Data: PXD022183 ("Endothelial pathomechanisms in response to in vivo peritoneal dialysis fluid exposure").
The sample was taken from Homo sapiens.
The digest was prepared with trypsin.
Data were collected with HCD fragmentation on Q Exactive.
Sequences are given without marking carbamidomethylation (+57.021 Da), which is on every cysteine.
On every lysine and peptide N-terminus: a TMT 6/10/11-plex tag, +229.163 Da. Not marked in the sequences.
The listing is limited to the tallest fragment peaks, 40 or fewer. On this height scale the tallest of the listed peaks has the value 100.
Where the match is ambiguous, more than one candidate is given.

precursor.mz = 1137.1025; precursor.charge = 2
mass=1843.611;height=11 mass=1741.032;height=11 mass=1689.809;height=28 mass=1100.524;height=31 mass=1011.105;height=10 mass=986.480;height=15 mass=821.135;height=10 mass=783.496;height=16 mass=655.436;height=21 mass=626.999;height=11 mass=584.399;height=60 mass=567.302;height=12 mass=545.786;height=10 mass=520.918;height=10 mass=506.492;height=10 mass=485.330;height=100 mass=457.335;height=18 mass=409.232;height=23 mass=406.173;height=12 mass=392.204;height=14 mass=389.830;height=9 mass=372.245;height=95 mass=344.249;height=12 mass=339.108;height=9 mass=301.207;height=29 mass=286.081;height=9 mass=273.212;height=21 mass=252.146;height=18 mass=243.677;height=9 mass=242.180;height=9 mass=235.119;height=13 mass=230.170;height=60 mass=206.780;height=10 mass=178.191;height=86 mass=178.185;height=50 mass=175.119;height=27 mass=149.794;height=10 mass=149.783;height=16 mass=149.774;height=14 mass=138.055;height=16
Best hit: AALVAQNYINYQQGTPHR
Estimated probability: 0.99
PTMs: only the fixed ones
Molecular formula: C98[13C]4H158N29[15N]O29
Theoretical neutral mass: 2272.1916 Da
Precursor error: -0.5 ppm
Intensity explained: 63%
Bond coverage: 11 of 17
Fragment assignments: 175.119 = y1, 230.170 = whole tag, 235.119 = int. PH, 273.212 = a1, 301.207 = b1, 344.249 = a2, 372.245 = b2, 392.204 = y3-NH3, 406.173 = int. QNY, 409.232 = y3, 457.335 = a3, 485.330 = b3, 567.302 = y5, 584.399 = b4, 655.436 = b5, 783.496 = b6, 986.480 = y8, 1100.524 = y9, 1689.809 = y14